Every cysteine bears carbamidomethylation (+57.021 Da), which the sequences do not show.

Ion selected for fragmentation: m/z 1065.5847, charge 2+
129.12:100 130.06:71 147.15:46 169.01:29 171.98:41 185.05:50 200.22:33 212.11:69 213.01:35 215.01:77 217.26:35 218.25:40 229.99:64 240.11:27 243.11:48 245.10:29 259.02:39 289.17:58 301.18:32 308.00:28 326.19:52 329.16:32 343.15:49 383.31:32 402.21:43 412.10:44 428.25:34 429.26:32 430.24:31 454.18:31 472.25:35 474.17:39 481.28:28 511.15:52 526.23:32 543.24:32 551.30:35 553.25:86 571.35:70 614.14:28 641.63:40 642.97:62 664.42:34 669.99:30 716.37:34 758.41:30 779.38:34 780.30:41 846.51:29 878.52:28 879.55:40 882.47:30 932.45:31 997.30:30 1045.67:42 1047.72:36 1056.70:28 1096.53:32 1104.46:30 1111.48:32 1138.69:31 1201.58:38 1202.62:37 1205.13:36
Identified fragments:
129.12	y1-H2O
147.15	y1
218.25	y2
243.11	b2
289.17	y3
326.19	b3-H2O
402.21	y4
472.25	b4
571.35	b5
716.37	y7
Peptide: ELTKVEEEIQTLSQVLAAK selected as M+1
Match probability: 0.70
Alternative assignments: ELTKVEEEIQ[Deamidated]TLSQVLAAK (0.15)
A deamidated peptide is hard to tell from a heavier isotope of the unmodified one.
Protein match: Tumor protein D52 (Tpd52, A0ABK0LBP7)
Location: 180-198
Species: Rattus norvegicus
Observed mass: 2129.155 Da (M+1 peak)

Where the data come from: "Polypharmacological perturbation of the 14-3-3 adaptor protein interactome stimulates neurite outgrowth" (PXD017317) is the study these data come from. The material is from Rattus norvegicus. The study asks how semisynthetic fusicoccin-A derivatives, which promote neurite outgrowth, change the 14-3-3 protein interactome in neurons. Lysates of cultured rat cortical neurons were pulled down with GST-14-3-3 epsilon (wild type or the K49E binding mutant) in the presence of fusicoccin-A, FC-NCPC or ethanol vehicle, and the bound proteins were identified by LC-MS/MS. Conditions of this sample: material: cortical neuron lysate; time: 7 days in vitro; extract: GST-14-3-3 epsilon pull-down. The digesting enzyme was trypsin. Instrument = Orbitrap Fusion. Expect fragment mass errors of up to 0.5 m/z.